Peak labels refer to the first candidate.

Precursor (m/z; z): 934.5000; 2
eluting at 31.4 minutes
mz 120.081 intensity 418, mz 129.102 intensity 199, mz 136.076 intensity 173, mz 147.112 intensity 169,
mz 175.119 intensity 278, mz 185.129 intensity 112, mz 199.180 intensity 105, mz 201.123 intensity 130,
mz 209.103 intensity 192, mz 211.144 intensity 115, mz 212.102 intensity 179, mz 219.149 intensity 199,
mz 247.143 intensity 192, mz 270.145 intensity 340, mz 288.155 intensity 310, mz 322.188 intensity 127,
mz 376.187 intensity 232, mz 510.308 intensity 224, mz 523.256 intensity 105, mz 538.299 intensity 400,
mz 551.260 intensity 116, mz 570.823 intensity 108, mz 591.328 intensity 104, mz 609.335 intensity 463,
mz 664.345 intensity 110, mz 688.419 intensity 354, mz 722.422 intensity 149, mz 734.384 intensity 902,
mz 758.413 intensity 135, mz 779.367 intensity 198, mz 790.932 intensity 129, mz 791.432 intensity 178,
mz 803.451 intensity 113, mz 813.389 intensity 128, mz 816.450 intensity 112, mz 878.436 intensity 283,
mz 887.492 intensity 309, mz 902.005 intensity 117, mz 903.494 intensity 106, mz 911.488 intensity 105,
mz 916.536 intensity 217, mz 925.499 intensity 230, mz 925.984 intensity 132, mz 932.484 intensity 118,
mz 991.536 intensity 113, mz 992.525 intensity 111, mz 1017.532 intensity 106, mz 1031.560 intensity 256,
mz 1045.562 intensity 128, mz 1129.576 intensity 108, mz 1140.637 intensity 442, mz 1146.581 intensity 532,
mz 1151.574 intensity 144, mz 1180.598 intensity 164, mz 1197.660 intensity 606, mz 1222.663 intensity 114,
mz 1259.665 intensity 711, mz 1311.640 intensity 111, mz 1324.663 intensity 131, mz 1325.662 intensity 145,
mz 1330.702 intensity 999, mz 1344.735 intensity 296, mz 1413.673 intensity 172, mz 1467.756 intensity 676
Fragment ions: 175.119 (y1 +R), 688.419 (y6), 803.451 (y7 +D), 916.536 (y8 +L), 1031.560 (y9 +D), 1146.581 (y10 +D), 1259.665 (y11 +L), 1330.702 (y12 +A), 1467.756 (y13 +H), 734.384 (y13++), 790.932 (y14++ +I), 288.155 (b3 +SSL), 538.299 (b5 +IH), 609.335 (b6 +A), 722.422 (b7 +L), 1180.598 (b11), 1311.640 (b12 +M), 270.145 (b3-H2O), 591.328 (b6-H2O), 925.499 (p-H2O++), 925.984 (p-NH3++), 185.129 (internal AL), 201.123 (internal SL), 209.103 (internal HA), 322.188 (internal IHA), 791.432 (y14++ iso1)
Likeliest peptide: SSLIHALDDLDMVAIVR 99%
Modified residues: none | Elemental formula: C81H138N22O26S | Precursor error: -1.0 ppm | Cleavages seen: 11 of 16 | Measured neutral mass: 1866.985 Da | Order not fixed by the main ion series: S1-L3, V13-V16

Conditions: The specimen is from Homo sapiens. These are HCD spectra.